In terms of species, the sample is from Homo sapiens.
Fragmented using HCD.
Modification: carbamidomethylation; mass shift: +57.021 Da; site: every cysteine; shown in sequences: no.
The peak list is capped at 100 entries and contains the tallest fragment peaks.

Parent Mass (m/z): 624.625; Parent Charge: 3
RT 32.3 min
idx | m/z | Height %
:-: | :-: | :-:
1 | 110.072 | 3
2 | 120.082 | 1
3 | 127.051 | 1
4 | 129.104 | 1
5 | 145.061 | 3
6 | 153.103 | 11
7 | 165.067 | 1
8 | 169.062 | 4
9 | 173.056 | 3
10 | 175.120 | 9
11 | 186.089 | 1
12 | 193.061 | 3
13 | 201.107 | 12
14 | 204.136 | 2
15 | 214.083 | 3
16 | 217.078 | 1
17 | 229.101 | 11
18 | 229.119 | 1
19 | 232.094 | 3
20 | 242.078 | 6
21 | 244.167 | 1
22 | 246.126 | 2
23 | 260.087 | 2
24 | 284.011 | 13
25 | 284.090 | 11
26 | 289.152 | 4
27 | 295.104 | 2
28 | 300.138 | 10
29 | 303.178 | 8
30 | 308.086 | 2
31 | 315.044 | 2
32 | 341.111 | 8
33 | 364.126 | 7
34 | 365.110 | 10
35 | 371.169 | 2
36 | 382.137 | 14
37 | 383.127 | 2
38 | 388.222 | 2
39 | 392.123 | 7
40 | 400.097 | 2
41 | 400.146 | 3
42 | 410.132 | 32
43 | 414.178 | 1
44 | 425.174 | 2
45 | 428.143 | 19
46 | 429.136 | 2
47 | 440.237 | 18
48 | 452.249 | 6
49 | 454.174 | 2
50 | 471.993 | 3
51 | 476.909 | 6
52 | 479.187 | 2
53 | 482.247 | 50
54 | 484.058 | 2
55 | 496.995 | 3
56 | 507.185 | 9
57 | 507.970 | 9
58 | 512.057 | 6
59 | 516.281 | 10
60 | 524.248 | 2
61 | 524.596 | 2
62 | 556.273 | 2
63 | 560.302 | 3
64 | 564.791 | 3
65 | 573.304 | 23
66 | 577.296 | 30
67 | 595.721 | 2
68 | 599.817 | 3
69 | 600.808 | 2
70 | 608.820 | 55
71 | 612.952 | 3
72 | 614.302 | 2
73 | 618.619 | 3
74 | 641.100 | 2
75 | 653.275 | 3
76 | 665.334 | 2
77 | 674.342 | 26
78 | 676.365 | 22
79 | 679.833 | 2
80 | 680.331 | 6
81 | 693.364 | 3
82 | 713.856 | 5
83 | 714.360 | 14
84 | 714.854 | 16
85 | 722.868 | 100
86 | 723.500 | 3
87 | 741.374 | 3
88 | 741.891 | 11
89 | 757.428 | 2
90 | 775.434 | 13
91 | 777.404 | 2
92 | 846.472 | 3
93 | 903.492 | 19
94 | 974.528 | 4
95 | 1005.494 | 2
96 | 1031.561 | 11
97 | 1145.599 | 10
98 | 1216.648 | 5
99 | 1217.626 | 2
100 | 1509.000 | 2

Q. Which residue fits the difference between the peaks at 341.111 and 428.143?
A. That is a gap of 87.032, so it matches serine (S) (residue mass 87.032).

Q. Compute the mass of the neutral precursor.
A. The expression (m/z − 1.00728) × 3 evaluates to 1870.853 Da.

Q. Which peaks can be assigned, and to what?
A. {"110.072": "imm(H)", "127.051": "int(GS-H2O)", "145.061": "int(GS)", "169.062": "b2", "173.056": "int(GD)", "175.120": "y1", "186.089": "int(AN)", "201.107": "int(PM-CO)", "229.101": "int(PM)", "242.078": "int(DGS-H2O)", "260.087": "int(DGS)", "284.090": "b3", "289.152": "y4++", "300.138": "int(PMA)", "303.178": "y2", "341.111": "b4", "388.222": "y6++", "400.146": "a5", "410.132": "b5-H2O", "428.143": "b5", "440.237": "y3", "452.249": "y8++", "507.185": "b6-H2O", "516.281": "y10++", "564.791": "y11-NH3++", "573.304": "y11++", "577.296": "y4", "608.820": "y12++", "618.619": "prec-H2O+++", "674.342": "y13++", "676.365": "y5", "714.360": "y14-NH3++", "722.868": "y14++", "775.434": "y6", "846.472": "y7", "903.492": "y8", "974.528": "y9", "1031.561": "y10", "1145.599": "y11", "1216.648": "y12"}

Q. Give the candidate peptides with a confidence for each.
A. [-17.0265]-QGDGSPMANGAGAVVHHQR, 99%

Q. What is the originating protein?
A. Epsin-3 (EPN3, Q9H201), residues 260 to 278.

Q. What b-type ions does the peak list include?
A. b2, b3, b4 and b5.

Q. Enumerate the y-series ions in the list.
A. y1, y2, y3, y4, y5, y6, y7, y8, y9, y10, y11, y12, y13 and y14.

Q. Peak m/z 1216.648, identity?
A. The peak at m/z 1216.648 is assigned to y12, which represents the last 12 residues (ANGAGAVVHHQR), charge 1+.